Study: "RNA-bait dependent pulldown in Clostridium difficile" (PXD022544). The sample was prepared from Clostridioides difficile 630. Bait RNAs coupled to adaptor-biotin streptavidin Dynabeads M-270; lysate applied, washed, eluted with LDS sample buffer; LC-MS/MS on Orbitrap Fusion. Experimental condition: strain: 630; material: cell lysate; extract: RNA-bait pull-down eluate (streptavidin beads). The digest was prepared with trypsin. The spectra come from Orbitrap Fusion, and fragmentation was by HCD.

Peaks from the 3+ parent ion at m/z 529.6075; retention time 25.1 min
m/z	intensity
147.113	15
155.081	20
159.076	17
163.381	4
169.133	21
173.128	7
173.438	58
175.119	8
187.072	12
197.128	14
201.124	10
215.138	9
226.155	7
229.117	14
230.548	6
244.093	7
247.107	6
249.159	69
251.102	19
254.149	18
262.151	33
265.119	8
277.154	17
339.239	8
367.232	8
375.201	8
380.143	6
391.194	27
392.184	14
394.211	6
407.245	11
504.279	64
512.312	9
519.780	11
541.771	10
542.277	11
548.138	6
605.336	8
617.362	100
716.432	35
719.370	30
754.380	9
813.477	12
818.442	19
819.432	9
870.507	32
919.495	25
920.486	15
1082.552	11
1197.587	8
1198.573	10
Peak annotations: 147.11 = y1 +K, 605.34 = y5, 719.37 = y6 +N, 818.44 = y7 +V, 919.50 = y8 +T, 1082.55 = y9 +Y, 541.77 = y9²⁺, 1197.59 = y10 +D, 277.15 = b2 +LY, 249.16 = a2, 392.18 = YLD internal, 542.28 = y9²⁺ M+1
Rank 1: LYLDYTVNNSKEK
Match probability: 99%
Mods: none
Theoretical neutral mass: 1585.7988 Da
Error: +1.2 ppm
Backbone bonds with an ion: 8 of 12
Organism: Clostridioides difficile
Precursor neutral mass: 1585.801 Da
Order taken from the database: L1-Y2, N9-E12